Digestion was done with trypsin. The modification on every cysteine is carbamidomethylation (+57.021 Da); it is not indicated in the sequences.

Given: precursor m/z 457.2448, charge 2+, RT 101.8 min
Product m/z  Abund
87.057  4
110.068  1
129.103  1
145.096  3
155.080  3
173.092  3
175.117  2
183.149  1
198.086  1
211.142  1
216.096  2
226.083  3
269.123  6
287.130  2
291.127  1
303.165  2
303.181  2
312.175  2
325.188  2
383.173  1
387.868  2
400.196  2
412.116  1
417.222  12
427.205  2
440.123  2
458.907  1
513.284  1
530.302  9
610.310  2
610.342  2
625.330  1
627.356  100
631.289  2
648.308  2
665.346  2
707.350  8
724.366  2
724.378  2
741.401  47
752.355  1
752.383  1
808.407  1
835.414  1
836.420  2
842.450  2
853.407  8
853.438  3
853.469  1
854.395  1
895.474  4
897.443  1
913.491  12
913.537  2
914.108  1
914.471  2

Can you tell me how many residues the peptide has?
The peptide is 8 residues long.

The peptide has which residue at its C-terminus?
R, arginine.

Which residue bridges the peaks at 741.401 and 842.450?
gap=101.049; residue=threonine (T); residue mass=101.048

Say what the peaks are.
175.12: y1
303.18: y2
417.22: y3
530.30: y4
627.36: y5
741.40: y6
842.45: y7
173.09: b2
287.13: b3
400.20: y3-NH3
513.28: y4-NH3
610.34: y5-NH3
724.38: y6-NH3
155.08: b2-H2O
269.12: b3-H2O
145.10: a2
183.15: int(PL-CO)
198.09: int(TN-H2O)
211.14: int(PL)
216.10: int(TN)
325.19: int(NPL)

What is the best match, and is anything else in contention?
ATNPLNQR - 99%

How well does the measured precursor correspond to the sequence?
Referenced to the computed m/z of 457.2461, the error is -2.9 ppm.

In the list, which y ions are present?
y1, y2, y3, y4, y5, y6 and y7.

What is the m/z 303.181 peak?
At m/z 303.181: y2, corresponding to the last 2 residues (QR), charge 1+.

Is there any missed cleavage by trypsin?
Missed sites: 0.